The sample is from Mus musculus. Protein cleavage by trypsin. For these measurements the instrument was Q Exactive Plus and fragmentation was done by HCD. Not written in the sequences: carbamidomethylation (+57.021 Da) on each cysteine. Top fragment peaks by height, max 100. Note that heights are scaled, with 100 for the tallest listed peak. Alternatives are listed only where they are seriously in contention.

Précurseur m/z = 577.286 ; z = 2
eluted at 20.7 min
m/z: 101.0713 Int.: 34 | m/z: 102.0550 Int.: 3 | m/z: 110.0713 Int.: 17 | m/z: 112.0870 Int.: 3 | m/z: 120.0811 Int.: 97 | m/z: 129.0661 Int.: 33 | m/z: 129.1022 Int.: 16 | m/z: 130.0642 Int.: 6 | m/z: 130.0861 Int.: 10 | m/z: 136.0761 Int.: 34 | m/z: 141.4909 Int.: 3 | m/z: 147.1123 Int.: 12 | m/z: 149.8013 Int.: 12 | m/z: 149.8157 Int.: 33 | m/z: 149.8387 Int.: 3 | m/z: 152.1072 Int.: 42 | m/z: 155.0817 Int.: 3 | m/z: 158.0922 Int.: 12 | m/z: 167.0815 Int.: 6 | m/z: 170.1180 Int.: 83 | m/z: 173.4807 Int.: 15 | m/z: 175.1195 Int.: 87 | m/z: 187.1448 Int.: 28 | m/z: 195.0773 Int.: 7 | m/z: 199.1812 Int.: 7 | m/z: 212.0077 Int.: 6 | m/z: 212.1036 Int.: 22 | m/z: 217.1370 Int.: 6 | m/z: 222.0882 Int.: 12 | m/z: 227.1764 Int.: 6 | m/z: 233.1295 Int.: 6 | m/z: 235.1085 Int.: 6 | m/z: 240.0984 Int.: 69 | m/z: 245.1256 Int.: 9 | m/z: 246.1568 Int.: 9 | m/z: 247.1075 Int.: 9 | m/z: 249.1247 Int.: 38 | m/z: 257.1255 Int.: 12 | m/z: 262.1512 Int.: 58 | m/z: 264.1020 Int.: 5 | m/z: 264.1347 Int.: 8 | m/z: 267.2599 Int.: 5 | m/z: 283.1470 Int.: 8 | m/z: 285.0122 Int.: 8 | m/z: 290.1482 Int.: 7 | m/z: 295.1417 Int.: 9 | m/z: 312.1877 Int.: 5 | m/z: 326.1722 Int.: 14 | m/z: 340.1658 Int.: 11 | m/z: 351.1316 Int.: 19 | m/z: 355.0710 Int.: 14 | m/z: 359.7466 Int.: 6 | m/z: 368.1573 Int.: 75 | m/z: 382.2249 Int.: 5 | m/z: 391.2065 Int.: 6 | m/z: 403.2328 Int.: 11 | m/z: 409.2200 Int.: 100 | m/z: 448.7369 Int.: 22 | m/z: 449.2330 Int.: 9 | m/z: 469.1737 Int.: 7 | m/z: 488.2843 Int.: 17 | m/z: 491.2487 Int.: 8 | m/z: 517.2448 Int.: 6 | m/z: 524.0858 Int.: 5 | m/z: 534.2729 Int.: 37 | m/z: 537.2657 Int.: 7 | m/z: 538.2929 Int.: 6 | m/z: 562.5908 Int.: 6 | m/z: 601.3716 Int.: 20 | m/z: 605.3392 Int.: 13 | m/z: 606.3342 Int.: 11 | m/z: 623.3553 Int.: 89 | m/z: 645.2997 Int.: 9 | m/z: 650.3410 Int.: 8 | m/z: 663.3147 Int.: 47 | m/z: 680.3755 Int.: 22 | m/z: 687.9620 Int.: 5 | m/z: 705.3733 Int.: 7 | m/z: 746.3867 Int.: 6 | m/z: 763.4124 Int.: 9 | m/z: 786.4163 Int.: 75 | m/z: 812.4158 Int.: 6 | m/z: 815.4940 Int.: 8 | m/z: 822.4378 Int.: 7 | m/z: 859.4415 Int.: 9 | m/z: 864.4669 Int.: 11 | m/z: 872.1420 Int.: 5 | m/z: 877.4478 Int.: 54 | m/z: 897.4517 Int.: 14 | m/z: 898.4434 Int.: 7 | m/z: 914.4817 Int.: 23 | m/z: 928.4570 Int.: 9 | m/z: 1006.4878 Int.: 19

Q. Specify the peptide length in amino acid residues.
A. Peptide length = 8 residues.

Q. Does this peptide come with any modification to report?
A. Yes, the peptide has hydroxyisobutyrylation on K3.

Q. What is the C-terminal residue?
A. Residue: arginine (R).

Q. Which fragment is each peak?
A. 102.0550: imm(E) | 112.0870: imm(R-NH3) | 120.0811: imm(F) | 158.0922: y1-NH3+ | 175.1195: y1+ | 249.1247: a2+ | 290.1482: y2+ | 403.2328: y3+ | 491.2487: b3+ | 517.2448: y4-NH3+ | 534.2729: y4+ | 645.2997: y5-H2O+ | 663.3147: y5+ | 859.4415: y6-H2O+ | 877.4478: y6+ | 1006.4878: y7+

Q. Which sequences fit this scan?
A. FEK(+86.04)EMIDR - very likely

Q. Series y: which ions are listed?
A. y1, y2, y3, y4, y5, y6 and y7.

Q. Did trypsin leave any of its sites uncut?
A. There are none.

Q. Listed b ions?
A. b3.